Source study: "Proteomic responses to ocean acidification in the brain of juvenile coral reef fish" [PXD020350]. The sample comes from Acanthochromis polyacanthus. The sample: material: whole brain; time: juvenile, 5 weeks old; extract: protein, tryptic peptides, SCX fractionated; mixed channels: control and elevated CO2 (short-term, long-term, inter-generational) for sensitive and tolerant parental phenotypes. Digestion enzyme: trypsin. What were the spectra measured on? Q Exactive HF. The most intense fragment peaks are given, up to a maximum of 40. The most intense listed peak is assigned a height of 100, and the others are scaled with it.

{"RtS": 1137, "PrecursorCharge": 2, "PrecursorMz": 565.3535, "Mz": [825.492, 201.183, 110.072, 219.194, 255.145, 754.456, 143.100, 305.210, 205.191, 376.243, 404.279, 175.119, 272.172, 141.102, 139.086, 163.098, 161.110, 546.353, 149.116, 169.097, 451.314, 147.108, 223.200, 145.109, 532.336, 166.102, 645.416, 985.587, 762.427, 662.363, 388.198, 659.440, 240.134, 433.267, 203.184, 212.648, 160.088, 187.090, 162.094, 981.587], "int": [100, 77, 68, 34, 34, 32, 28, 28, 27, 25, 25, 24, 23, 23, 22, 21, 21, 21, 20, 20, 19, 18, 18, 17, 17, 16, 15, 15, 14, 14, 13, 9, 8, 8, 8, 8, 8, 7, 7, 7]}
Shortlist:
1) [iTRAQ8plex]-AGLLAQPR, 99%
Mods: an iTRAQ 8-plex tag on the N-terminus | Theoretical neutral mass: 1128.6922 Da | Precursor error: +0.2 ppm | Explained intensity: 22% | Bonds covered: 6 of 7 | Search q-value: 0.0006 | Source protein: Mitochondrial import inner membrane translocase subunit (A0A3Q1FFH8) | Protein's organism: Acanthochromis polyacanthus | Measured neutral mass: 1128.692 Da | Order taken from the database: A5-Q6
Labelled peaks:
255.145 → y(2)-NH3
754.456 → y(7)
305.210 → tag ion
376.243 → b(1)
175.119 → y(1)
272.172 → y(2)
546.353 → b(3)
659.440 → b(4)
433.267 → b(2)